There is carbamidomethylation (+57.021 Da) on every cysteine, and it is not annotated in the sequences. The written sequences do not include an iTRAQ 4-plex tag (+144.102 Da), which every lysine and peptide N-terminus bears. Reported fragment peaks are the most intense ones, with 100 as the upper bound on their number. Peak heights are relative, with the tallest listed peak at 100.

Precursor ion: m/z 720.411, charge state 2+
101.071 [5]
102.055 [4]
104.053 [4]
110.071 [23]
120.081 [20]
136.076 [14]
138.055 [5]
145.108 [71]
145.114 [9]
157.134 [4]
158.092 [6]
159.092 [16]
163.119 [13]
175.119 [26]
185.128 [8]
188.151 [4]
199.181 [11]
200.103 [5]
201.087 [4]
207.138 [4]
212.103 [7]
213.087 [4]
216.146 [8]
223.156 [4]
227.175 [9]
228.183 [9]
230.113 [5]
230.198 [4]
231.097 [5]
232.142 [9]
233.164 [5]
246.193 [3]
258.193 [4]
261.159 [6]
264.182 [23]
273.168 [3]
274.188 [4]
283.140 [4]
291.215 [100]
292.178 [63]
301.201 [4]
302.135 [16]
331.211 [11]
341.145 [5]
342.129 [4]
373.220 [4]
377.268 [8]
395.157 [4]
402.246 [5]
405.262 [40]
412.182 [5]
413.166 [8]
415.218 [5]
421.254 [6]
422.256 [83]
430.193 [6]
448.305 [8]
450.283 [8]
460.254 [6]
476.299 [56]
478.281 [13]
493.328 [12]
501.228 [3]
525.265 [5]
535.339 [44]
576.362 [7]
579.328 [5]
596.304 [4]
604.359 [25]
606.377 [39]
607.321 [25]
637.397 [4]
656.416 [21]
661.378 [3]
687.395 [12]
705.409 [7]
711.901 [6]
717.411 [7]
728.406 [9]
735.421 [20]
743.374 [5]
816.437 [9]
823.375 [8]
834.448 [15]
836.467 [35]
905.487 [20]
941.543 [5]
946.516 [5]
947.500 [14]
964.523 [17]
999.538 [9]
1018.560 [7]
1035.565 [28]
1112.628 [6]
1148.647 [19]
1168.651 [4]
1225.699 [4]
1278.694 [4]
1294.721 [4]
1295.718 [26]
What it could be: {"FLAQTEALMK": "99%"}
PTMs: only the fixed ones; Molecular formula: C60[13C]6H110N14[15N]2O17S; Explained intensity: 67%
Interpreted peaks: immonium Q (101.071), immonium E (102.055), immonium M (104.053), immonium F (120.081), intact tag (145.108), int(LA-CO) (157.134), int(LA) (185.128), int(AQ) (200.103), int(EA) (201.087), int(QT-H2O) (212.103), int(TE-H2O) (213.087), int(QT) (230.113), int(TE) (231.097), a1 (264.182), y1-NH3 (274.188), y1 (291.215), b1 (292.178), int(TEA) (302.135), a2 (377.268), b2 (405.262), int(TEAL) (415.218), y2 (422.256), int(AQTE) (430.193), a3 (448.305), b3 (476.299), y3 (535.339), a4 (576.362), b4 (604.359), y4 (606.377), b5-H2O (687.395), b5 (705.409), parent-NH3²⁺ (711.901), y5-H2O (717.411), y5 (735.421), b6-H2O (816.437), b6 (834.448), y6 (836.467), b7 (905.487), y7-H2O (946.516), y7-NH3 (947.500), y7 (964.523), b8 (1018.560), y8 (1035.565), y9 (1148.647)

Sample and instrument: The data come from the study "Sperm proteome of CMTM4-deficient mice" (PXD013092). The material is from Mus musculus. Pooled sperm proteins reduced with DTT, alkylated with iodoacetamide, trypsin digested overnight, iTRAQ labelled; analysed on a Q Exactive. Sample conditions: material: sperm; itraq mix: Cmtm4 knockout and wild type. Digest: trypsin. Instrument used: Q Exactive.